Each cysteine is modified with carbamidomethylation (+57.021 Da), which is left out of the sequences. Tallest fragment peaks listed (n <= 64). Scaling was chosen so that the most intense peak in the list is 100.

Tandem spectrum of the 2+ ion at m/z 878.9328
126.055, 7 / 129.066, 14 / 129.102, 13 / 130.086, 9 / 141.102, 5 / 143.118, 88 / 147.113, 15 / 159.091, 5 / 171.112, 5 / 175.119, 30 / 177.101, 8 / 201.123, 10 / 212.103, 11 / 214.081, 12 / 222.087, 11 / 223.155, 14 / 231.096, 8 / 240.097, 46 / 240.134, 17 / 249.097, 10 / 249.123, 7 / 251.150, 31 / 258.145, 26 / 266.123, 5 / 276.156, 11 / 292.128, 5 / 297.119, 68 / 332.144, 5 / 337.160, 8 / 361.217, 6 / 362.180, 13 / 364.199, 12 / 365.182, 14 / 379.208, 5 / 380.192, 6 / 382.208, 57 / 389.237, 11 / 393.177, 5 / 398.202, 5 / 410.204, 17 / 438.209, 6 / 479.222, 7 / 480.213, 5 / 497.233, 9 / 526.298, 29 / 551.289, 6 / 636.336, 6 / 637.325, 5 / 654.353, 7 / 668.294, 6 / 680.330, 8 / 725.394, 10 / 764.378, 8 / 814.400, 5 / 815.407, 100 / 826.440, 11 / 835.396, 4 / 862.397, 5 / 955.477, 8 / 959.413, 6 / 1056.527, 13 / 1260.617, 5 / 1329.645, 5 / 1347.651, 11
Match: (-17.03)-QQGISGFTETAQHLEK
Probability: 0.99
Other candidates: none
Modifications: cyclisation to pyroglutamate on the N-terminus | Theoretical neutral mass: 1755.8428 Da | Bonds covered: 13 of 15 | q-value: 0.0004 | Protein's organism: Chlamydomonas reinhardtii | Measured neutral mass: 1755.851 Da
Peak annotations:
y1: 147.113
y2: 276.156
y3: 389.237
y4: 526.298
y5: 654.353
y6: 725.394
y7: 826.440
y8: 955.477
y9: 1056.527
y11: 1260.617
y12: 1347.651
b2: 240.097
b3: 297.119
b4: 410.204
b5: 497.233
y1-H2O: 129.102
y1-NH3: 130.086
y2-H2O: 258.145
y5-H2O: 636.336
y5-NH3: 637.325
y12-H2O: 1329.645
y15-H2O 2+: 814.400
b2-H2O: 222.087
b4-NH3: 393.177
b5-H2O: 479.222
b5-NH3: 480.213
a2: 212.103
a4: 382.208
internal SGF: 292.128
internal TET: 332.144
internal AQH: 337.160
internal HLE-H2O: 362.180
internal QHL: 379.208
internal HLE: 380.192
internal TAQH: 438.209

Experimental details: The sample under study is from Chlamydomonas reinhardtii. The sample: strain: M32; genotype: wild type; material: isolated cilia. Proteolysis was carried out with trypsin. Measured on Q Exactive HF (HCD).